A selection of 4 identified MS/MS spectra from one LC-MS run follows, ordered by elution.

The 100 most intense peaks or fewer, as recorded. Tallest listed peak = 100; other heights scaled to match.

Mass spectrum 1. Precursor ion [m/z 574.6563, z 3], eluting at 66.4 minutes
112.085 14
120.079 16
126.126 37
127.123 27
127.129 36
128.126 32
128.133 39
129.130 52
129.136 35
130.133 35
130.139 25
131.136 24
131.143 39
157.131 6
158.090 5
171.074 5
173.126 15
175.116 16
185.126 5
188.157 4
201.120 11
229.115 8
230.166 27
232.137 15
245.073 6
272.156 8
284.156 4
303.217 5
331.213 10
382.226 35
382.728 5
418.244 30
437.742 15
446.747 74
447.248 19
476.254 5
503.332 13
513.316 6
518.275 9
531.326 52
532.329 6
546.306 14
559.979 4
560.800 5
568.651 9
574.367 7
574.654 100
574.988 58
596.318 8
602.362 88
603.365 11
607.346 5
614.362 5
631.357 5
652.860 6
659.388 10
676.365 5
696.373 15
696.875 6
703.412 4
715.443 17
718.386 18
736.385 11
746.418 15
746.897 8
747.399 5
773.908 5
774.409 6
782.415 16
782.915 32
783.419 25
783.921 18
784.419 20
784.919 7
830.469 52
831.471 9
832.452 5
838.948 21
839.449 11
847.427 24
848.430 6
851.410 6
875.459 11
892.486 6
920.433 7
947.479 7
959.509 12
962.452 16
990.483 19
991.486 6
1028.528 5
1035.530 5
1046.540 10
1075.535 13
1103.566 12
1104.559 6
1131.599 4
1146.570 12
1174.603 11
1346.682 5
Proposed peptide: (tmt)-TSLALDESLFR(me2)GR (very likely, 85%)
Peak identities: 175.116 = y1, 232.137 = y2, 382.226 = y6^2+, 892.486 = y7, 446.747 = y7^2+, 560.800 = y9^2+, 596.318 = y10^2+, 652.860 = y11^2+, 696.373 = y12^2+, 331.213 = b1, 418.244 = b2, 531.326 = b3, 602.362 = b4, 715.443 = b5, 830.469 = b6, 959.509 = b7, 1046.540 = b8, 158.090 = y1-NH3, 546.306 = y4-NH3, 659.388 = y5-NH3, 746.418 = y6-NH3, 875.459 = y7-NH3, 437.742 = y7-H2O^2+, 990.483 = y8-NH3, 1103.566 = y9-NH3, 1174.603 = y10-NH3, 513.316 = b3-H2O, 1028.528 = b8-H2O, 303.217 = a1, 503.332 = a3, 574.367 = a4, 568.651 = precursor-H2O^3+, 574.654 = precursor^3+, 157.131 = internal LA-CO, 173.126 = internal SL-CO, 185.126 = internal LA, 201.120 = internal SL, 229.115 = internal LD, 245.073 = internal DE, 272.156 = internal SLA, 112.085 = R-NH3 immonium, 120.079 = F immonium, 230.166 = cleaved tag, 126.126 = reporter, 127.123 = reporter, 127.129 = reporter, 128.126 = reporter, 128.133 = reporter, 129.130 = reporter, 129.136 = reporter, 130.133 = reporter, 130.139 = reporter, 131.136 = reporter, 131.143 = reporter, 382.728 = y6^2+ iso1, 447.248 = y7^2+ iso1, 532.329 = b3 iso1, 574.988 = precursor^3+ iso1, 603.365 = b4 iso1, 696.875 = y12^2+ iso1, 831.471 = b6 iso1, 991.486 = y8-NH3 iso1

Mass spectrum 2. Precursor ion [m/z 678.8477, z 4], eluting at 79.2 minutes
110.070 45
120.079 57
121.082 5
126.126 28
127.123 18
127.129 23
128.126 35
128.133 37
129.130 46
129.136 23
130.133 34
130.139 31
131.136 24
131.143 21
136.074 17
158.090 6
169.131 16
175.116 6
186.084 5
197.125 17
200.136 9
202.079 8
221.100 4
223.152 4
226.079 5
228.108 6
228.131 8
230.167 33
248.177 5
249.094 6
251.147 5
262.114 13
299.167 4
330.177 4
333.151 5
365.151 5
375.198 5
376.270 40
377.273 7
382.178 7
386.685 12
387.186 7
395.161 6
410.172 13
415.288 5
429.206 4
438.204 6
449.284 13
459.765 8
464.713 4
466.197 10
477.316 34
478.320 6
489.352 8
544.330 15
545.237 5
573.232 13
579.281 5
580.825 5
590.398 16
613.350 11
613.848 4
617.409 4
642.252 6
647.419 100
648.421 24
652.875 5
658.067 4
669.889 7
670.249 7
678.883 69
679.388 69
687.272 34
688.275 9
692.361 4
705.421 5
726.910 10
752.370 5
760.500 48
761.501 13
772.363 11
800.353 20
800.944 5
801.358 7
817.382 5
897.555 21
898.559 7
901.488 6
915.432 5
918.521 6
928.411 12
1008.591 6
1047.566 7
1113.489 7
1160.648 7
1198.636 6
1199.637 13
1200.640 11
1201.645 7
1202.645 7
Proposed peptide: SNAHYNLQNAFNLAEQHLGLTK(tmt) (near certain, 99%)
Peak identities: 376.270 = y1, 477.316 = y2, 590.398 = y3, 647.419 = y4, 760.500 = y5, 897.555 = y6, 449.284 = y6^2+, 613.350 = y9^2+, 669.889 = y10^2+, 726.910 = y11^2+, 202.079 = b2, 410.172 = b4, 573.232 = b5, 687.272 = b6, 800.353 = b7, 928.411 = b8, 464.713 = b8^2+, 1113.489 = b10, 1008.591 = y7-NH3, 670.249 = b6-NH3, 382.178 = a4, 545.237 = a5, 772.363 = a7, 158.090 = internal NA-CO, 186.084 = internal NA, 200.136 = internal NL-CO, 223.152 = internal HL-CO, 228.131 = internal NL, 251.147 = internal HL, 262.114 = internal FN, 299.167 = internal NLA, 333.151 = internal NAF, 375.198 = internal FNL, 395.161 = internal EQH, 466.197 = internal AEQH, 110.070 = H immonium, 120.079 = F immonium, 136.074 = Y immonium, 230.167 = cleaved tag, 126.126 = reporter, 127.123 = reporter, 127.129 = reporter, 128.126 = reporter, 128.133 = reporter, 129.130 = reporter, 129.136 = reporter, 130.133 = reporter, 130.139 = reporter, 131.136 = reporter, 131.143 = reporter, 121.082 = F immonium iso1, 377.273 = y1 iso1, 478.320 = y2 iso1, 613.848 = y9^2+ iso1, 648.421 = y4 iso1, 688.275 = b6 iso1, 761.501 = y5 iso1, 801.358 = b7 iso1, 898.559 = y6 iso1

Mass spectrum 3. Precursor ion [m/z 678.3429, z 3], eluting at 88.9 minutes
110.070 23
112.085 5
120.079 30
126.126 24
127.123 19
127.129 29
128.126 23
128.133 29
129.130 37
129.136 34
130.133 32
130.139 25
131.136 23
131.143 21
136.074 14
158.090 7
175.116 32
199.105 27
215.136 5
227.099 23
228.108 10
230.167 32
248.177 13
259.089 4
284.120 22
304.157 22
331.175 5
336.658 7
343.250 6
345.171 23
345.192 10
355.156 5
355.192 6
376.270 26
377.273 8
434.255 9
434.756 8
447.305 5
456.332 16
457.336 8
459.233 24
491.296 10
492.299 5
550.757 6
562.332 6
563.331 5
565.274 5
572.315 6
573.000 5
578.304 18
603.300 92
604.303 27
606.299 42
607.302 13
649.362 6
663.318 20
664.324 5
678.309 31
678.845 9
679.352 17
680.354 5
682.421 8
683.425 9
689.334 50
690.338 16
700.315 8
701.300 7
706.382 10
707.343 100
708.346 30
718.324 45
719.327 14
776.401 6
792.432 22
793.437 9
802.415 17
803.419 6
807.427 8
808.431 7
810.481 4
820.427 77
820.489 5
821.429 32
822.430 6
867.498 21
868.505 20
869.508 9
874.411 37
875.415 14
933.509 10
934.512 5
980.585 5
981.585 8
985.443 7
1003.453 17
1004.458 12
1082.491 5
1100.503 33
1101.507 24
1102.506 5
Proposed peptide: (tmt)-DNFTLIPEGVN(deam)GIEER (near certain, 99%)
Peak identities: 175.116 = y1, 304.157 = y2, 603.300 = y5, 718.324 = y6, 874.411 = y8, 1003.453 = y9, 1100.503 = y10, 550.757 = y10^2+, 345.192 = b1, 459.233 = b2, 606.299 = b3, 707.343 = b4, 820.427 = b5, 933.509 = b6, 158.090 = y1-NH3, 700.315 = y6-H2O, 701.300 = y6-NH3, 985.443 = y9-H2O, 1082.491 = y10-H2O, 689.334 = b4-H2O, 802.415 = b5-H2O, 578.304 = a3, 679.352 = a4, 792.432 = a5, 199.105 = internal PE-CO, 215.136 = internal TL, 227.099 = internal PE, 259.089 = internal EE, 284.120 = internal PEG, 112.085 = R-NH3 immonium, 120.079 = F immonium, 230.167 = cleaved tag, 126.126 = reporter, 127.123 = reporter, 127.129 = reporter, 128.126 = reporter, 128.133 = reporter, 129.130 = reporter, 129.136 = reporter, 130.133 = reporter, 130.139 = reporter, 131.136 = reporter, 131.143 = reporter, 604.303 = y5 iso1, 607.302 = b3 iso1, 680.354 = a4 iso1, 690.338 = b4-H2O iso1, 708.346 = b4 iso1, 719.327 = y6 iso1, 793.437 = a5 iso1, 803.419 = b5-H2O iso1, 821.429 = b5 iso1, 822.430 = b5 iso2, 875.415 = y8 iso1, 934.512 = b6 iso1, 1004.458 = y9 iso1, 1101.507 = y10 iso1, 1102.506 = y10 iso2

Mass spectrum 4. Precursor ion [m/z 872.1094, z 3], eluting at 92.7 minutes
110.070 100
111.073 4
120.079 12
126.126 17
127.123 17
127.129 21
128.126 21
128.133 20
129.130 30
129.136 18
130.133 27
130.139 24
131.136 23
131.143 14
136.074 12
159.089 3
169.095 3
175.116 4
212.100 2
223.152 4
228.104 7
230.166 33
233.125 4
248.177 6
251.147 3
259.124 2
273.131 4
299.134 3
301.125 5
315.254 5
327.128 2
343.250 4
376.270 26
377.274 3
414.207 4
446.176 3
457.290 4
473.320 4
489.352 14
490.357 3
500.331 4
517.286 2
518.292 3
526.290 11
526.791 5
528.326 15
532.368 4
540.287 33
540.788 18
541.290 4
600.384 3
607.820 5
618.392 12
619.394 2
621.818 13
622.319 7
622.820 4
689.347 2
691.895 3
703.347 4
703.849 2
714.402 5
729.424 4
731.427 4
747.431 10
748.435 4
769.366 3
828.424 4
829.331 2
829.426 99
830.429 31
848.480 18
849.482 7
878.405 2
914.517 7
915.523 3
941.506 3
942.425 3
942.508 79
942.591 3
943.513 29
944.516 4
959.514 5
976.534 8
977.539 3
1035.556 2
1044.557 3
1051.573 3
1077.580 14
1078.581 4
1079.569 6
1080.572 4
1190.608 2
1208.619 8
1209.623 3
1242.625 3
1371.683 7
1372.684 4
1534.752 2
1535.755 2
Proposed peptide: (tmt)-INAWDLHYYMTQTEELK(tmt) via the M+1 peak (near certain, 99%)
Peak identities: 376.270 = y1, 489.352 = y2, 618.392 = y3, 747.431 = y4, 848.480 = y5, 976.534 = y6, 1077.580 = y7, 1208.619 = y8, 1371.683 = y9, 1534.752 = y10, 343.250 = b1, 457.290 = b2, 528.326 = b3, 714.402 = b4, 829.426 = b5, 942.508 = b6, 1079.569 = b7, 540.287 = b7^2+, 1242.625 = b8, 621.818 = b8^2+, 703.347 = b9^2+, 600.384 = y3-H2O, 729.424 = y4-H2O, 959.514 = y6-NH3, 1190.608 = y8-H2O, 315.254 = a1, 500.331 = a3, 914.517 = a6, 1051.573 = a7, 223.152 = internal LH-CO, 251.147 = internal LH, 273.131 = internal HY-CO, 299.134 = internal YY-CO, 301.125 = internal HY, 327.128 = internal YY, 414.207 = internal LHY, 110.070 = H immonium, 136.074 = Y immonium, 159.089 = W immonium, 230.166 = cleaved tag, 126.126 = reporter, 127.123 = reporter, 127.129 = reporter, 128.126 = reporter, 128.133 = reporter, 129.130 = reporter, 129.136 = reporter, 130.133 = reporter, 130.139 = reporter, 131.136 = reporter, 131.143 = reporter, 111.073 = H immonium iso1, 377.274 = y1 iso1, 490.357 = y2 iso1, 540.788 = b7^2+ iso1, 541.290 = b7^2+ iso2, 619.394 = y3 iso1, 622.319 = b8^2+ iso1, 622.820 = b8^2+ iso2, 703.849 = b9^2+ iso1, 748.435 = y4 iso1, 830.429 = b5 iso1, 849.482 = y5 iso1, 915.523 = a6 iso1, 943.513 = b6 iso1, 944.516 = b6 iso2, 977.539 = y6 iso1, 1078.581 = y7 iso1, 1080.572 = b7 iso1, 1209.623 = y8 iso1, 1372.684 = y9 iso1, 1535.755 = y10 iso1

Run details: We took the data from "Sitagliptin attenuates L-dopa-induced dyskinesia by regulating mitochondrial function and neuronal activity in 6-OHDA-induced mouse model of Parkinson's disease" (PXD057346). Sample organism: Mus musculus. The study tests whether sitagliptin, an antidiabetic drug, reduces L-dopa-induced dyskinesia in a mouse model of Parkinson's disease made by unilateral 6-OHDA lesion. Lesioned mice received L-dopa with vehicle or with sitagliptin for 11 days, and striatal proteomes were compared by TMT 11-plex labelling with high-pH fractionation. Recorded for this sample: run type: fraction series; material: striatum; mixed conditions: vehicle + L-dopa and sitagliptin + L-dopa; fraction: fraction 09. Digest: trypsin. Which instrument and fragmentation? Orbitrap Exploris 240 and HCD.